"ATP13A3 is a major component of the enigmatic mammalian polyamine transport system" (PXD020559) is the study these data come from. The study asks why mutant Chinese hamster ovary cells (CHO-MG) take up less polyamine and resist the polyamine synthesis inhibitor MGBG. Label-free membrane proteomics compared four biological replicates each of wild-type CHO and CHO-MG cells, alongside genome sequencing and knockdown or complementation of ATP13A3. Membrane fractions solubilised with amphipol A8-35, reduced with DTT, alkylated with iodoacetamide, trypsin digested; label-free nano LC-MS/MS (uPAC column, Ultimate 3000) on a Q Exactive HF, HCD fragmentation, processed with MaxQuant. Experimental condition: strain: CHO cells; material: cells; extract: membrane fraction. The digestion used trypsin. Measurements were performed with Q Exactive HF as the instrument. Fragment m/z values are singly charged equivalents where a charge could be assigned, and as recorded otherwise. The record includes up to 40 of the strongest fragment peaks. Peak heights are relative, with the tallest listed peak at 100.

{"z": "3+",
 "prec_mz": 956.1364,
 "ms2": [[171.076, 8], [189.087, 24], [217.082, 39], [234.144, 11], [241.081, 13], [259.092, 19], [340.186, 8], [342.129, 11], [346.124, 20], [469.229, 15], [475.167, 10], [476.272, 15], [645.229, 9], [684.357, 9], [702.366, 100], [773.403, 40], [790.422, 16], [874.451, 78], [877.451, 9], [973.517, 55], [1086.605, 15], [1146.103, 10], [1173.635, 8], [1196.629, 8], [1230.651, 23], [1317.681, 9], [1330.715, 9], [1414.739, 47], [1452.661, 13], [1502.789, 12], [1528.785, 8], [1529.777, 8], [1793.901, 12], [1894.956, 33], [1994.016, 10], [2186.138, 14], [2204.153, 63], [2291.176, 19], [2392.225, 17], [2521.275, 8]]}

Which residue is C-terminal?
That is lysine (K).

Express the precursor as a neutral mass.
Mass (neutral) 2865.387 Da, computed as (m/z − 1.00728) × 3.

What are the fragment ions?
y2+	234.144
y4+	476.272
y6+	702.366
y7+	773.403
y8+	874.451
y9+	973.517
y10+	1086.605
y11+	1173.635
y12+	1230.651
y13+	1317.681
y14+	1414.739
y15+	1528.785
y17+	1793.901
y18+	1894.956
y19+	1994.016
y21+	2204.153
y22+	2291.176
y22++	1146.103
y23+	2392.225
y23++	1196.629
y24+	2521.275
b2+	217.082
b3+	346.124
b4+	475.167
b13+	1452.661
y6-H2O+	684.357
y21-H2O+	2186.138
b6-H2O+	645.229
a2+	189.087
int. EE-H2O	241.081
int. EE	259.092
int. PEL	340.186
int. PELE	469.229
y15+ 13C	1529.777

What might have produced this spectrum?
SEEETSPLVTHQNPSGSLVTAPELESK - confident